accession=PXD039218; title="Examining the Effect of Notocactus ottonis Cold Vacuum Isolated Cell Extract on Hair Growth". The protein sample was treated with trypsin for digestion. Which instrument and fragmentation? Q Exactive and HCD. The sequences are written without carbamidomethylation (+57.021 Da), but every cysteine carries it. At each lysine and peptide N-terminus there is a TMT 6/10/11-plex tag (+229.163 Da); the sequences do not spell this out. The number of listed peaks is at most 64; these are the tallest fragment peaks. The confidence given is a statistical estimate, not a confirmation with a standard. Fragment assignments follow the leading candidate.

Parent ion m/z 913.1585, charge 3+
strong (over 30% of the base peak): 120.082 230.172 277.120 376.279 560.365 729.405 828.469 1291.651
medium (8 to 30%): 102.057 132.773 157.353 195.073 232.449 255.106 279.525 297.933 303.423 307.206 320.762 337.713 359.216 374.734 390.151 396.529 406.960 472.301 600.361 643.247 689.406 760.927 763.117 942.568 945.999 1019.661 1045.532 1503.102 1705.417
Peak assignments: 102.057 = imm(E) | 230.172 = whole tag | 359.216 = b1 | 374.734 = y4^2 | 376.279 = y1 | 472.301 = b2 | 600.361 = b3 | 729.405 = b4 | 828.469 = b5
Interpretation: ELQEVITMTSQELEESREK
Estimated probability: 0.90
Modifications: only the fixed ones | Monoisotopic mass: 2736.4257 Da | Explained intensity: 34% | Cleavages seen: 7 of 18 | Order taken from the database: I6-E15, S16-E18